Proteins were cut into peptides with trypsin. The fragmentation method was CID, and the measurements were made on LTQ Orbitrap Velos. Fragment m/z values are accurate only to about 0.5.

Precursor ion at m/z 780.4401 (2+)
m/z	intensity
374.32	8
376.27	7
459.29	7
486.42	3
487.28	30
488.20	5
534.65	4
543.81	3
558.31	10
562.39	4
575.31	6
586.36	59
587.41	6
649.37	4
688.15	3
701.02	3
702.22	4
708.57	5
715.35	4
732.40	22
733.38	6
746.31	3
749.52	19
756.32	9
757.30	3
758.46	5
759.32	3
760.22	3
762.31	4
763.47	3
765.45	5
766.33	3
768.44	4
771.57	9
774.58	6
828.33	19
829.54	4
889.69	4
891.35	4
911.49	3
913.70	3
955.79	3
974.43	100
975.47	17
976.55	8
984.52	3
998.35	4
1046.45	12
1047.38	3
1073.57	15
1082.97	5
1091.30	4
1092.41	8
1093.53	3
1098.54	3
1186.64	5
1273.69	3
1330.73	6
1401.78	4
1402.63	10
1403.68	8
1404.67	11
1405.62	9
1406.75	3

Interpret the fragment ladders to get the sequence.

For the precursor at m/z 780.4401 in charge state 2+, the neutral mass is 1558.866 Da.

y-ion series, C-terminus onward, starting at 19.018 (water plus a proton):
y1 376.27: +357.25 = K(+229.16)
y2 562.39: +186.12 = W
y3 649.37: +86.98 = S
y5 974.43: +325.06 = a gap that fits C(+125.05) + P (order open)
y6 1073.57: +99.14 = V
y7 1186.64: +113.07 = L/I
y8 1273.69: +87.05 = S
MH+ - last y ion: 286.18 = G with the terminal +229.16

Start at 1.007 (a proton) and follow the b series from the N-terminus:
b2 374.32: +373.31 = a gap that fits G + S, after taking off the terminal +229.16 (order open)
b3 487.28: +112.96 = L/I
b4 586.36: +99.08 = V
b6 911.49: +325.13 = a gap that fits C(+125.05) + P (order open)
From the final b ion to the full peptide (MH+, water subtracted): 630.37 = a gap of unknown composition

These singly charged ions give only part of the sequence: [+229.1629]-GSLV[gap 325.13]SWK[+229.1629]. Leu and Ile weigh the same, so both are written L.

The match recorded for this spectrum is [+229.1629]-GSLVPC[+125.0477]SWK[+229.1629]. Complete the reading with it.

325.13 = PC[+125.0477] (calculated 325.110)
The whole peptide comes to 1558.858 Da, against 1558.866 measured.

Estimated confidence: 99%
Explained peaks:
374.32 → b2
376.27 → y1
459.29 → a3
487.28 → b3
488.20 → b3 isotope
558.31 → a4
562.39 → y2
586.36 → b4
587.41 → b4 isotope
649.37 → y3
771.57 → parent-H2O^2+
911.49 → b6
974.43 → y5
975.47 → y5 isotope
1073.57 → y6
1186.64 → y7
1273.69 → y8